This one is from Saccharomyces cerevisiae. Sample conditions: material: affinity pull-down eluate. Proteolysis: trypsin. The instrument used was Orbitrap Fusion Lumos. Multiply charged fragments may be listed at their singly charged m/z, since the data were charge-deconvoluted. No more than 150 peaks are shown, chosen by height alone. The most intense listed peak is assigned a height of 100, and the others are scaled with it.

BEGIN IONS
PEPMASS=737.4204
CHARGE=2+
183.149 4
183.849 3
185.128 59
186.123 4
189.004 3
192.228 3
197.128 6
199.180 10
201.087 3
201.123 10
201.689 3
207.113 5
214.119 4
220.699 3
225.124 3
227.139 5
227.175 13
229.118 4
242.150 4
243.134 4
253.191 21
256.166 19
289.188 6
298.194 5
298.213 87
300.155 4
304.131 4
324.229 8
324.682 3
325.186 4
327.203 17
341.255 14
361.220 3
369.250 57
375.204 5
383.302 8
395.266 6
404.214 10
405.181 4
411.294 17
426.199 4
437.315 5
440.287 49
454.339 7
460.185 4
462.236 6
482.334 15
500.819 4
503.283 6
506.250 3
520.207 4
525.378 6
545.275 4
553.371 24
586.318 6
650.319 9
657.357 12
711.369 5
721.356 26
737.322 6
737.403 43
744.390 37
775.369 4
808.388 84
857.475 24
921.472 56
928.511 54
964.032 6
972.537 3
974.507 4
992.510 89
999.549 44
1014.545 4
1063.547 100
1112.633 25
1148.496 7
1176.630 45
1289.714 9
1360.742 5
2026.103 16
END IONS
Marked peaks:
1063.547 y11
992.510 y10
298.213 b3
808.388 y8
185.128 b2
369.250 internal-AILA
921.472 y9
928.511 y10-CH4SO
1176.630 y12
999.549 y11-CH4SO
744.390 y8-CH4SO
721.356 y7
1112.633 y12-CH4SO
857.475 y9-CH4SO
553.371 b6
256.166 internal-LAA
411.294 b4
482.334 b5
227.175 internal-IL
657.357 y7-CH4SO
404.214 y4
199.180 internal-IL-CO
201.123 y2-NH3
650.319 y6
1289.714 y13
383.302 a4
454.339 a5
503.283 y5
525.378 a6
289.188 y3
586.318 y6-CH4SO
1360.742 y14
974.507 y10-H2O
405.181 internal-SAM[Oxidation]V
Candidate: IAILAAISAM[Oxidation]VDAAK, 99%
Modifications: oxidation on M10
Precursor error: -0.7 ppm
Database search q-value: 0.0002
Protein's organism: Saccharomyces cerevisiae
Observed mass: 1472.826 Da